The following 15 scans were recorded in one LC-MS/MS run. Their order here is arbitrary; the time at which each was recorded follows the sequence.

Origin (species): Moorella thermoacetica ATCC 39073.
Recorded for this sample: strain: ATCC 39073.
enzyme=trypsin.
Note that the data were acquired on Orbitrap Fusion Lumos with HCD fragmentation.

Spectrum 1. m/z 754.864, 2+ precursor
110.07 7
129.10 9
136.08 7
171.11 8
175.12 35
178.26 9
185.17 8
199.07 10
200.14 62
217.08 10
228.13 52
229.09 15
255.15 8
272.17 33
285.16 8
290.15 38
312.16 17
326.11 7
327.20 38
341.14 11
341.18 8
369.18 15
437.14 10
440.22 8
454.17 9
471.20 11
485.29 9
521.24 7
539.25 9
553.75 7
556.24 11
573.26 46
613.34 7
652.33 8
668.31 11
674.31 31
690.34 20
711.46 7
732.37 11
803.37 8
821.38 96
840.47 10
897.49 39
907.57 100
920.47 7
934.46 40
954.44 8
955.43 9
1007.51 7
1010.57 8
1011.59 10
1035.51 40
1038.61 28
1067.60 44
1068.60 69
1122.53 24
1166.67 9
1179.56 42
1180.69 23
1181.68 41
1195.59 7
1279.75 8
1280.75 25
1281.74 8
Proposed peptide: ESLGSTIFTPADDR - almost certain, 99%
Marked peaks: 175.12 y1, 199.07 b2-H2O, 217.08 b2, 290.15 y2, 312.16 b3-H2O, 369.18 b4-H2O, 556.24 y5-NH3, 573.26 y5, 674.31 y6, 690.34 y13 2+, 803.37 y7-H2O, 821.38 y7, 934.46 y8, 1035.51 y9, 1122.53 y10, 1179.56 y11
RT: 67.0 min

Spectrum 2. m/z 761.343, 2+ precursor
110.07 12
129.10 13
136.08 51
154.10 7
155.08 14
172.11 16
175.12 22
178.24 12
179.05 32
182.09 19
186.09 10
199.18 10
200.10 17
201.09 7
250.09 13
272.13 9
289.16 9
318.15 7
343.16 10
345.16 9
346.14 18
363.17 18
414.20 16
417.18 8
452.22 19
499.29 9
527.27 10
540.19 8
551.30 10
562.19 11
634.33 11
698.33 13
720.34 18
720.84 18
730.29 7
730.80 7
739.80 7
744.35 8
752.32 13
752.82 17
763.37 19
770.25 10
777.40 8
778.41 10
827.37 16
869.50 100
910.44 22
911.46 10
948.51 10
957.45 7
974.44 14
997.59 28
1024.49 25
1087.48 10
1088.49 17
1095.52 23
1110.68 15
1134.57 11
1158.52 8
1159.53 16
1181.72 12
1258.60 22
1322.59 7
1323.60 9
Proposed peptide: QAYANFEM[+15.9949]VYNR - almost certain, 99%
Marked peaks: 136.08 Y immonium, 172.11 a2, 175.12 y1, 182.09 b2-H2O, 200.10 b2, 289.16 y2, 345.16 b3-H2O, 346.14 b3-NH3, 363.17 b3, 417.18 b4-NH3, 452.22 y3, 551.30 y4, 634.33 y5-CH4SO, 698.33 y5, 752.82 precursor-NH3 2+, 763.37 y6-CH4SO, 827.37 y6, 910.44 y7-CH4SO, 974.44 y7, 1024.49 y8-CH4SO, 1088.49 y8, 1095.52 y9-CH4SO, 1159.53 y9, 1258.60 y10-CH4SO, 1322.59 y10, 1323.60 y10 isotope
RT: 57.2 min

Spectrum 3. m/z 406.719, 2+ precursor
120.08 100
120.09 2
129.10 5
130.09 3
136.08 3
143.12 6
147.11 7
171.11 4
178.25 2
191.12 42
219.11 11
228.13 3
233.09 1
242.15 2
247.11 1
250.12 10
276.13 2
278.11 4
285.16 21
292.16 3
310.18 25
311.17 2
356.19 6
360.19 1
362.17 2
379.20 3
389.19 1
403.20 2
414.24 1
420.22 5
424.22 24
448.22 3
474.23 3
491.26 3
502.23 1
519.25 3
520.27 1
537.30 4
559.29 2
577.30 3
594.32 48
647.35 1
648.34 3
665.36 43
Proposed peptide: FAGINYK - almost certain, 99%
Marked peaks: 120.08 F immonium, 129.10 y1-H2O, 130.09 y1-NH3, 136.08 Y immonium, 143.12 internal-GI-CO, 147.11 y1, 171.11 internal-GI, 191.12 a2, 219.11 b2, 228.13 internal-IN, 242.15 internal-AGI, 250.12 internal-NY-CO, 276.13 b3, 278.11 internal-NY, 285.16 internal-GIN, 292.16 y2-H2O, 310.18 y2, 356.19 internal-AGIN, 424.22 y3, 448.22 internal-GINY, 520.27 y4-NH3, 537.30 y4, 577.30 y5-NH3, 594.32 y5, 648.34 y6-NH3, 665.36 y6
RT: 36.7 min

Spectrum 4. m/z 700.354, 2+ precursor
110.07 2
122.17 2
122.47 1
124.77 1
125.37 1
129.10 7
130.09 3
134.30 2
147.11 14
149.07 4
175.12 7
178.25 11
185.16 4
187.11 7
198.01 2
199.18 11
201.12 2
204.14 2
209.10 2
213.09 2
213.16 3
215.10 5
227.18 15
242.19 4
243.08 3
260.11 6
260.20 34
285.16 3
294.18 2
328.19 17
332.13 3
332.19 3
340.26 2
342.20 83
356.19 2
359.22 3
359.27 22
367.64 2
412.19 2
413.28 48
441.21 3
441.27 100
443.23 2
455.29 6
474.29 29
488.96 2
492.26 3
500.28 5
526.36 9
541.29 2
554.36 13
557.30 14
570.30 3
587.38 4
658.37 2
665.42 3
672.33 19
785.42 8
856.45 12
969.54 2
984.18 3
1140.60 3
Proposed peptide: MQGNIAIDGPAGAGK - almost certain, 99%
Marked peaks: 129.10 y1-H2O, 130.09 y1-NH3, 147.11 y1, 187.11 y2-NH3, 204.14 y2, 243.08 b2-NH3, 260.11 b2, 332.19 y4, 500.28 y6, 557.30 y7, 672.33 y8, 785.42 y9, 856.45 y10, 969.54 y11, 1140.60 y13
RT: 36.1 min

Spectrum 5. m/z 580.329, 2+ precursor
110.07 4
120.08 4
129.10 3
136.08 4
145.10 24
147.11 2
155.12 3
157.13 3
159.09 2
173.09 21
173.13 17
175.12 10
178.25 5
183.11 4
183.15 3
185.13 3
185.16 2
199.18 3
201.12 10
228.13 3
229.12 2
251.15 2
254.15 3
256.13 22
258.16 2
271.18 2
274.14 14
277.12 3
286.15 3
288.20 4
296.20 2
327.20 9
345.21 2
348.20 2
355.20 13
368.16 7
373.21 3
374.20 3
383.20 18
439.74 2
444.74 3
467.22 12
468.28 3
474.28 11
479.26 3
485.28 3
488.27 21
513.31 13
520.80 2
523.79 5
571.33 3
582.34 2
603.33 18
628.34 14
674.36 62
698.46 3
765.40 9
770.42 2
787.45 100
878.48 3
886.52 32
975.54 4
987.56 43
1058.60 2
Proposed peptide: TATVLAEWLR - almost certain, 99%
Marked peaks: 145.10 a2, 157.13 internal-LA-CO, 159.09 W immonium, 173.09 b2, 173.13 internal-TV-CO, 175.12 y1, 183.11 internal-TV-H2O, 185.13 internal-LA, 201.12 internal-TV, 256.13 b3-H2O, 271.18 y2-NH3, 274.14 b3, 288.20 y2, 345.21 a4, 355.20 b4-H2O, 373.21 b4, 468.28 b5-H2O, 474.28 y3, 485.28 y8-H2O 2+, 520.80 y9-H2O 2+, 603.33 y4, 674.36 y5, 770.42 y6-NH3, 787.45 y6, 886.52 y7, 987.56 y8, 1058.60 y9
RT: 88.1 min

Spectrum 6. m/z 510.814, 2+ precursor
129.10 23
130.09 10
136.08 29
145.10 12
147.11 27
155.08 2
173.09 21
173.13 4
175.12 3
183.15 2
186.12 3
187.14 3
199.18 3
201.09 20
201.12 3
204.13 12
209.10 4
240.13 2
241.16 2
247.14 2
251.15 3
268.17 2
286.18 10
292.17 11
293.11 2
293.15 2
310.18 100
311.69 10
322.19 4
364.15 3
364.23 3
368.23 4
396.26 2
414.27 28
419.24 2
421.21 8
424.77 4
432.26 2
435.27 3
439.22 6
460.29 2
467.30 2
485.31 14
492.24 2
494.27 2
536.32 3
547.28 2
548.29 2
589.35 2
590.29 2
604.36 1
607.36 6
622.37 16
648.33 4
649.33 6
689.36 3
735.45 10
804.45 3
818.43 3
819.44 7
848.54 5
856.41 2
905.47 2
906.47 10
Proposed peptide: TAIIHAPIGK - almost certain, 99%
Marked peaks: 129.10 y1-H2O, 130.09 y1-NH3, 145.10 a2, 147.11 y1, 155.08 b2-H2O, 173.09 b2, 186.12 y2-H2O, 204.13 y2, 268.17 b3-H2O, 286.18 b3, 311.69 y6 2+, 322.19 internal-IHA, 364.23 internal-IIH, 368.23 y7 2+, 396.26 y4-H2O, 414.27 y4, 419.24 internal-IHAP, 424.77 y8 2+, 435.27 internal-AIIH, 460.29 y9 2+, 485.31 y5, 536.32 b5, 589.35 b6-H2O, 607.36 b6, 622.37 y6, 735.45 y7, 848.54 y8
RT: 23.1 min

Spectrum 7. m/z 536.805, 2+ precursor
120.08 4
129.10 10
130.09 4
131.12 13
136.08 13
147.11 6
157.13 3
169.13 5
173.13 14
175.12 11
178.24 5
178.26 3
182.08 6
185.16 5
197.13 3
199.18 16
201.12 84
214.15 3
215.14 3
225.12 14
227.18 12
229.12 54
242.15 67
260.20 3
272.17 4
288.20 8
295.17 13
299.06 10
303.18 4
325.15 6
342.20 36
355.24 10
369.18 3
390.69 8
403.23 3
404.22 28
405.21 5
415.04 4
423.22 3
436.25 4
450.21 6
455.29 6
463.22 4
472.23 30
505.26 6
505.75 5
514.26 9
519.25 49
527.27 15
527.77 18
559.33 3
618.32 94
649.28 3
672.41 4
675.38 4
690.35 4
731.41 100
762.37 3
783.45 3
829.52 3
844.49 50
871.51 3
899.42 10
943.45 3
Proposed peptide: DIILVDTAGR - almost certain, 99%
Marked peaks: 175.12 y1, 199.18 internal-II-CO, 201.12 a2, 227.18 internal-II, 229.12 b2, 303.18 y3, 342.20 b3, 404.22 y4, 455.29 b4, 519.25 y5, 618.32 y6, 731.41 y7, 844.49 y8
RT: 59.1 min

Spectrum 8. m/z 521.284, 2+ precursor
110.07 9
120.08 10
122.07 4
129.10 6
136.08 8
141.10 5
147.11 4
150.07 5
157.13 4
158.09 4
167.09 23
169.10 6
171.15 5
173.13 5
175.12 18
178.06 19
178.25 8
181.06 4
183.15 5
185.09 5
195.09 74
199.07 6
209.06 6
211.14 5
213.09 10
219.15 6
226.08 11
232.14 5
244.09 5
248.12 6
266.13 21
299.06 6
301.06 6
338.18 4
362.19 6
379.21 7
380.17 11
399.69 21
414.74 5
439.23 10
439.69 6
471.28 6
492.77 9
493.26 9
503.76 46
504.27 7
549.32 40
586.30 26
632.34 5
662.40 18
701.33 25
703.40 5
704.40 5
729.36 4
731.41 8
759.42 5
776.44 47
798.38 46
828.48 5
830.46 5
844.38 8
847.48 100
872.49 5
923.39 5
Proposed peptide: GHANIGIFGR - almost certain, 99%
Marked peaks: 110.07 H immonium, 120.08 F immonium, 158.09 y1-NH3, 167.09 a2, 175.12 y1, 195.09 b2, 232.14 y2, 248.12 b3-H2O, 266.13 b3, 362.19 y3-NH3, 379.21 y3, 380.17 b4, 492.77 y9 2+, 493.26 b5, 549.32 y5, 662.40 y6, 759.42 y7-NH3, 776.44 y7, 830.46 y8-NH3, 847.48 y8
Likely also present: ENPDFTYR [z=2] - 244.09 b2, 338.18 y2, 439.23 y3, 586.30 y4, 701.33 y5, 798.38 y6
RT: 35.4 min

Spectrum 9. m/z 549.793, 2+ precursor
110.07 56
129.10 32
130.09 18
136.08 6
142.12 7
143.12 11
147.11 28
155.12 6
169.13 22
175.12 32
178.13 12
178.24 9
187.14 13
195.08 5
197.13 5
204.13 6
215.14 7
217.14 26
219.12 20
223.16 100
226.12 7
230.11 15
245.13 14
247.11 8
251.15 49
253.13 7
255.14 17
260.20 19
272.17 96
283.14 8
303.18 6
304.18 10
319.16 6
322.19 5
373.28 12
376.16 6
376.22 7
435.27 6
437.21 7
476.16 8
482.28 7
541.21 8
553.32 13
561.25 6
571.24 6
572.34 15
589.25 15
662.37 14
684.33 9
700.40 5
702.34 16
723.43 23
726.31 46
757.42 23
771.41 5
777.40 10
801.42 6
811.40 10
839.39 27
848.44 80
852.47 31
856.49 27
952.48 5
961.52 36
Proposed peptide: HIADSSDLLK - almost certain, 99%
Marked peaks: 110.07 H immonium, 129.10 y1-H2O, 130.09 y1-NH3, 147.11 y1, 223.16 a2, 251.15 b2, 260.20 y2, 304.18 b3-H2O, 322.19 b3, 373.28 y3, 437.21 b4, 662.37 y6, 726.31 b7, 777.40 y7, 811.40 a8, 839.39 b8, 848.44 y8, 952.48 b9, 961.52 y9
RT: 27.7 min

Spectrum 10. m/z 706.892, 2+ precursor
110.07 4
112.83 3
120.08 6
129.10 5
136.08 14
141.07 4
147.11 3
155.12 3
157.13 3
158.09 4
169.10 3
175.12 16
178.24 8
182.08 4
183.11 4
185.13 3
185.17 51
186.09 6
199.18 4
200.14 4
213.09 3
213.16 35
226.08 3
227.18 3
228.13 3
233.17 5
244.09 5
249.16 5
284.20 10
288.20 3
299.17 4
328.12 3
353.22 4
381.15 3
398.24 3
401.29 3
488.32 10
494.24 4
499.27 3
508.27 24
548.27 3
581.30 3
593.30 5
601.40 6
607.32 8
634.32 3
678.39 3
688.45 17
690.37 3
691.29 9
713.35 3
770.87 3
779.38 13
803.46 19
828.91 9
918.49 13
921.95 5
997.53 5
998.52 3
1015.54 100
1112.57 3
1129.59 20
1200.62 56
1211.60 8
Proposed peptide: VIANPDDSLSLLR - almost certain, 99%
Marked peaks: 157.13 internal-IA-CO, 158.09 y1-NH3, 175.12 y1, 185.13 internal-IA, 185.17 a2, 186.09 internal-AN, 199.18 internal-LL-CO, 213.09 internal-PD, 213.16 b2, 227.18 internal-LL, 284.20 b3, 288.20 y2, 299.17 internal-IAN, 328.12 internal-PDD, 398.24 b4, 401.29 y3, 488.32 y4, 499.27 y9-H2O 2+, 508.27 y9 2+, 601.40 y5, 803.46 y7, 918.49 y8, 997.53 y9-H2O, 998.52 y9-NH3, 1015.54 y9, 1112.57 y10-NH3, 1129.59 y10, 1200.62 y11
RT: 76.0 min

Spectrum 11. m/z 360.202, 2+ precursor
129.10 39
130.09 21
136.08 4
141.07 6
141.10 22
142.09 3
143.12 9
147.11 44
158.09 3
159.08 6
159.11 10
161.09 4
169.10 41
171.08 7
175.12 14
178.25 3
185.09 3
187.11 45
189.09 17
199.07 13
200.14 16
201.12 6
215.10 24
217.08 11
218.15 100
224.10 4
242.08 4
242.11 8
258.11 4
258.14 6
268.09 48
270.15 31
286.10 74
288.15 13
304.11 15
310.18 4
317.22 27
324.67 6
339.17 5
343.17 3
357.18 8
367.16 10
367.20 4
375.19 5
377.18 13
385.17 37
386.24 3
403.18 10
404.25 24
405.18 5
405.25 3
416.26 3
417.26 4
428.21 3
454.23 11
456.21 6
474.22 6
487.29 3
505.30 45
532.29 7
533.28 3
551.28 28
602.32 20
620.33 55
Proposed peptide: VDTSVAK - almost certain, 99%
Marked peaks: 129.10 y1-H2O, 130.09 y1-NH3, 147.11 y1, 161.09 internal-TS-CO, 171.08 internal-TS-H2O, 187.11 a2, 189.09 internal-TS, 199.07 internal-DT-H2O, 200.14 y2-H2O, 201.12 y2-NH3, 215.10 b2, 217.08 internal-DT, 218.15 y2, 258.14 internal-SVA, 286.10 internal-DTS-H2O, 288.15 a3, 304.11 internal-DTS, 317.22 y3, 375.19 a4, 385.17 b4-H2O, 386.24 y4-H2O, 403.18 b4, 404.25 y4, 487.29 y5-H2O, 505.30 y5, 602.32 y6-H2O, 620.33 y6
RT: 10.9 min

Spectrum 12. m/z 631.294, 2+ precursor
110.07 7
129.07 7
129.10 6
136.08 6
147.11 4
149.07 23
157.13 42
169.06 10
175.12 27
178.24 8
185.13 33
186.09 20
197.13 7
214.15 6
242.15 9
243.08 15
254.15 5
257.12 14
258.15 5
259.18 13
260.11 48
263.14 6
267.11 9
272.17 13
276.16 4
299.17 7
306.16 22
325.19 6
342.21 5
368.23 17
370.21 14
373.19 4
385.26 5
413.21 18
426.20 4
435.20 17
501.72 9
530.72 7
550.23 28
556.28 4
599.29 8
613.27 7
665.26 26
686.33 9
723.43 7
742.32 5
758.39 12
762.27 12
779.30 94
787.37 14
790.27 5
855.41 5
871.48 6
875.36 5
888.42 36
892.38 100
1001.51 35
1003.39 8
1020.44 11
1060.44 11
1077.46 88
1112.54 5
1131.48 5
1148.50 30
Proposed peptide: LAGQLNDDEMR - almost certain, 99%
Marked peaks: 129.07 internal-AG, 157.13 a2, 175.12 y1, 185.13 b2, 186.09 internal-GQ, 214.15 a3, 242.15 b3, 257.12 internal-AGQ, 299.17 internal-GQL, 306.16 y2, 342.21 a4, 370.21 b4, 413.21 internal-GQLN, 435.20 y3, 501.72 y8-H2O 2+, 530.72 y9-NH3 2+, 550.23 y4, 665.26 y5, 762.27 y6-NH3, 779.30 y6, 875.36 y7-NH3, 892.38 y7, 1020.44 y8, 1060.44 y9-NH3, 1077.46 y9, 1131.48 y10-NH3, 1148.50 y10
RT: 32.3 min

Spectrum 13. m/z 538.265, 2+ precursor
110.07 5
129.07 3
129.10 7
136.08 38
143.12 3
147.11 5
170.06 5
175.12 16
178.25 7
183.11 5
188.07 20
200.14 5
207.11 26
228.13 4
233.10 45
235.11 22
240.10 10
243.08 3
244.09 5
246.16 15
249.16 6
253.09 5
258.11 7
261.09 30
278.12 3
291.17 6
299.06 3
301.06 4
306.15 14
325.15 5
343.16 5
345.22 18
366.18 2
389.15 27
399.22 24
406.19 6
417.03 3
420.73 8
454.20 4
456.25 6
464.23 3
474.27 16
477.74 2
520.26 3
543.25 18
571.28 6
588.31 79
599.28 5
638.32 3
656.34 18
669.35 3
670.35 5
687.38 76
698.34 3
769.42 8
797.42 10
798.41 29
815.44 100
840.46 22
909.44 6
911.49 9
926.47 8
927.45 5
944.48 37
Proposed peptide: MEQVNEVAR - almost certain, 99%
Marked peaks: 175.12 y1, 200.14 internal-QV-CO, 228.13 internal-QV, 233.10 a2, 240.10 internal-EQ-H2O, 243.08 b2-H2O, 244.09 internal-NE, 246.16 y2, 258.11 internal-EQ, 261.09 b2, 325.15 internal-VNE-H2O, 343.16 internal-VNE, 345.22 y3, 389.15 b3, 399.22 y7-H2O 2+, 456.25 y4-H2O, 464.23 y8-NH3 2+, 474.27 y4, 571.28 y5-NH3, 588.31 y5, 670.35 y6-NH3, 687.38 y6, 797.42 y7-H2O, 798.41 y7-NH3, 815.44 y7, 926.47 y8-H2O, 927.45 y8-NH3, 944.48 y8
Likely also present: YAALLHDSGK [z=2] - 147.11 y1, 235.11 b2, 291.17 y3, 306.15 b3, 406.19 y4, 543.25 y5, 656.34 y6, 769.42 y7, 840.46 y8, 911.49 y9
RT: 20.0 min

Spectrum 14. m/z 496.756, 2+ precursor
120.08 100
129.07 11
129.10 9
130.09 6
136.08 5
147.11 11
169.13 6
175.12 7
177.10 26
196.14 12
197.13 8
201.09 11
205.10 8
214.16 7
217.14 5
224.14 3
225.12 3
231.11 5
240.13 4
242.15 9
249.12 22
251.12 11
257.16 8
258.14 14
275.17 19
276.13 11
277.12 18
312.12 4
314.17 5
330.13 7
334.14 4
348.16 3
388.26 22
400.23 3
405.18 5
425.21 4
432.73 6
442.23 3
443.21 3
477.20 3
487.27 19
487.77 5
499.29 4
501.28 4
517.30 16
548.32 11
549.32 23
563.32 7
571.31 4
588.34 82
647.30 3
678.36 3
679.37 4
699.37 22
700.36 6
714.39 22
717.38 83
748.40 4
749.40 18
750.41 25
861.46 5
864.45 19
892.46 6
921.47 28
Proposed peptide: AGFEAELQK - almost certain, 99%
Marked peaks: 120.08 F immonium, 129.07 b2, 129.10 y1-H2O, 130.09 y1-NH3, 147.11 y1, 177.10 internal-GF-CO, 201.09 internal-EA, 205.10 internal-GF, 214.16 internal-LQ-CO, 242.15 internal-LQ, 249.12 internal-FE-CO, 257.16 y2-H2O, 258.14 y2-NH3, 275.17 y2, 276.13 b3, 277.12 internal-FE, 312.12 internal-EAE-H2O, 330.13 internal-EAE, 334.14 internal-GFE, 348.16 internal-FEA, 388.26 y3, 405.18 b4, 432.73 y7 2+, 442.23 internal-AELQ, 443.21 internal-EAEL, 477.20 internal-FEAE, 499.29 y4-H2O, 517.30 y4, 571.31 y5-NH3, 588.34 y5, 699.37 y6-H2O, 700.36 y6-NH3, 717.38 y6, 864.45 y7, 921.47 y8
RT: 36.1 min

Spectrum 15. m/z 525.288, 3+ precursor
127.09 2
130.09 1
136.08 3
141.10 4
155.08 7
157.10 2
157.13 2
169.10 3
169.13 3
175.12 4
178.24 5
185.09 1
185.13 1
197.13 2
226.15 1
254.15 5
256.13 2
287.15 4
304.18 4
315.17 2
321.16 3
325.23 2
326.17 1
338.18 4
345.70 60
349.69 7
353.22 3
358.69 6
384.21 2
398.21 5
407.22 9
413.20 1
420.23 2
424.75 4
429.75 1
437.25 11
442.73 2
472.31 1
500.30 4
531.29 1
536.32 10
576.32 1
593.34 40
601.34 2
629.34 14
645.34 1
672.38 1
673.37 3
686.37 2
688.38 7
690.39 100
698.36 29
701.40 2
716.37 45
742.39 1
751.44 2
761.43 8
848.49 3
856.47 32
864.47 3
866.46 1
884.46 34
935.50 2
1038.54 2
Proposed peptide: FRPVESPAPGVVYR - almost certain, 99%
Marked peaks: 127.09 internal-PG-CO, 136.08 Y immonium, 141.10 internal-PA-CO, 155.08 internal-PG, 157.10 internal-GV, 169.10 internal-PA, 169.13 internal-PV-CO, 175.12 y1, 185.09 internal-SP, 197.13 internal-PV, 254.15 internal-PGV, 256.13 internal-SPA, 287.15 b2-NH3, 304.18 b2, 315.17 b5 2+, 321.16 y2-NH3, 326.17 internal-PVE, 338.18 y2, 345.70 y6 2+, 349.69 b6-H2O 2+, 353.22 internal-PGVV, 358.69 b6 2+, 398.21 b7-H2O 2+, 407.22 b7 2+, 413.20 internal-PVES, 420.23 y3-NH3, 429.75 y8 2+, 437.25 y3, 442.73 b8 2+, 472.31 a4, 500.30 b4, 536.32 y4, 576.32 y5-NH3, 593.34 y5, 601.34 a5, 629.34 b5, 673.37 y6-NH3, 688.38 a6, 690.39 y6, 698.36 b6-H2O, 716.37 b6, 761.43 y7, 856.47 a8, 884.46 b8, 1038.54 b10
RT: 41.9 min